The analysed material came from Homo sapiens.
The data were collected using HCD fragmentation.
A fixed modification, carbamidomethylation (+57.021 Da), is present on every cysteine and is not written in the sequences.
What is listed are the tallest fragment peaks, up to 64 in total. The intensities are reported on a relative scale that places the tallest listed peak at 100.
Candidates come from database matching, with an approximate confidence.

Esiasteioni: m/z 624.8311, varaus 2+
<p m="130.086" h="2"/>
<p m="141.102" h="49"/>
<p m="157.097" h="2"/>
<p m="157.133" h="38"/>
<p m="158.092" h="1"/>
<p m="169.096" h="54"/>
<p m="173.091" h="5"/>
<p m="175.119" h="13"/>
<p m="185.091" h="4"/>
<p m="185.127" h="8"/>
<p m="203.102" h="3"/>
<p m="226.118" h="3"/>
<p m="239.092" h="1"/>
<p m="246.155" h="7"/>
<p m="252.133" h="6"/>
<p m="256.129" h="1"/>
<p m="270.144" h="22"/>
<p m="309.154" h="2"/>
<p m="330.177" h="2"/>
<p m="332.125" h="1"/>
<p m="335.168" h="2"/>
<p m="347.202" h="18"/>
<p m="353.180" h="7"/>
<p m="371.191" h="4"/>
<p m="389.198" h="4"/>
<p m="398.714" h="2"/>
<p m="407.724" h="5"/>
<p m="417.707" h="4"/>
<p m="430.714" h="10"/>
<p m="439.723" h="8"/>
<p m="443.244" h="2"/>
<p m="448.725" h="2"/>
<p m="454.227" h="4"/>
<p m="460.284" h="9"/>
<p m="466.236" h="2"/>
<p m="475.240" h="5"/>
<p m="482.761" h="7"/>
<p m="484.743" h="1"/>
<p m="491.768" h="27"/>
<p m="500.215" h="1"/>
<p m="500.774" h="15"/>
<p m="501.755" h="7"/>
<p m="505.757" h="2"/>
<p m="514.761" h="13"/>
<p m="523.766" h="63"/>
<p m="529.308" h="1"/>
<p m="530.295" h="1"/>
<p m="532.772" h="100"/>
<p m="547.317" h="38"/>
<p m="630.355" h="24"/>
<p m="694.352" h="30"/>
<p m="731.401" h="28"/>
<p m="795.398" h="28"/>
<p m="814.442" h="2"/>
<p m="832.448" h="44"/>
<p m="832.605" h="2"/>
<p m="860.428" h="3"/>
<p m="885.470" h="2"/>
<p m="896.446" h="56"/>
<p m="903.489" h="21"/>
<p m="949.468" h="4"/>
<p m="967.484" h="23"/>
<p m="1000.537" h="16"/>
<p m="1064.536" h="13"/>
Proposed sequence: AIPATTM[Oxidation]SLTAR
Assignment confidence: 0.99
Mass error: -5.4 ppm
Bonds covered: 10 of 11
Measured neutral mass: 1247.648 Da
Peak labels: 141.102 [internal PA-CO], 157.133 [a2], 158.092 [y1-NH3], 169.096 [internal PA], 173.091 [internal AT], 175.119 [y1], 185.091 [internal TT-H2O], 185.127 [b2], 203.102 [internal TT], 246.155 [y2], 252.133 [internal PAT-H2O], 270.144 [internal PAT], 330.177 [y3-NH3], 347.202 [y3], 371.191 [internal PATT], 389.198 [y7-H2O^2+], 439.723 [y8-H2O^2+], 448.725 [y8^2+], 460.284 [y4], 475.240 [y9-H2O^2+], 500.774 [y10-CH4SO^2+], 523.766 [y10-H2O^2+], 529.308 [y5-H2O], 530.295 [y5-NH3], 532.772 [y10^2+], 547.317 [y5], 630.355 [y6-CH4SO], 694.352 [y6], 731.401 [y7-CH4SO], 795.398 [y7], 832.448 [y8-CH4SO], 896.446 [y8], 903.489 [y9-CH4SO], 949.468 [y9-H2O], 967.484 [y9], 1000.537 [y10-CH4SO], 1064.536 [y10]